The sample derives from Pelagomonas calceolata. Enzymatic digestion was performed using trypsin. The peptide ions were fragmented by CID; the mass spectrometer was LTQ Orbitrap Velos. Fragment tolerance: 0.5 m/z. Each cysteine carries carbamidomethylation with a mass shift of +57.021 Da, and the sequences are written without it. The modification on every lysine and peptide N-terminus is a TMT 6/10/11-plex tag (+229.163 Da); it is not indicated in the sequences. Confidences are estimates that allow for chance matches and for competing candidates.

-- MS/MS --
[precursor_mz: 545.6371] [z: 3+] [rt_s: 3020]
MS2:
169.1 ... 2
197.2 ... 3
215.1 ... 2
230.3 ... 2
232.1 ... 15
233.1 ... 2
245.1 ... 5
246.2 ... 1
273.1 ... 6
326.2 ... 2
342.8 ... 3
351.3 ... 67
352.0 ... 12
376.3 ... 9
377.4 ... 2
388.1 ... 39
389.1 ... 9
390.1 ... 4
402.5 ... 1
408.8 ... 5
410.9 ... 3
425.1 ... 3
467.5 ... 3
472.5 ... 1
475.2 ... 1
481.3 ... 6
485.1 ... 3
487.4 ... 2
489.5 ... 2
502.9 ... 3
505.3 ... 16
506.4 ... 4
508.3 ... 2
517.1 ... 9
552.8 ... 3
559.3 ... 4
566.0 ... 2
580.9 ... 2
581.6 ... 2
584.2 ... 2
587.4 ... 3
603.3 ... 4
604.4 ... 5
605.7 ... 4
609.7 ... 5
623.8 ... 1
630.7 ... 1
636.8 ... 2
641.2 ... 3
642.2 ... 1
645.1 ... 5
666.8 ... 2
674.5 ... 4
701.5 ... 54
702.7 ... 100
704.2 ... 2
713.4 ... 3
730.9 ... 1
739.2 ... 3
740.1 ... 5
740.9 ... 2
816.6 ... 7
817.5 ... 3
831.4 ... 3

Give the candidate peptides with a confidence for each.
ARFPFLAAGGADGR, probability 99%

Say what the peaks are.
y2 232.1
y7 603.3
y8 674.5
b3 604.4
b4 701.5
b4^2 351.3
b7^2 517.1
b11^2 645.1
b12^2 702.7
b3-17 587.4

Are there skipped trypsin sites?
Cleavage was missed after R2, for a total of 1.

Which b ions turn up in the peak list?
b3, b4, b7, b11 and b12.

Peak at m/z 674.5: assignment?
The peak at m/z 674.5 is y8: the last 8 residues (AAGGADGR), charge 1+.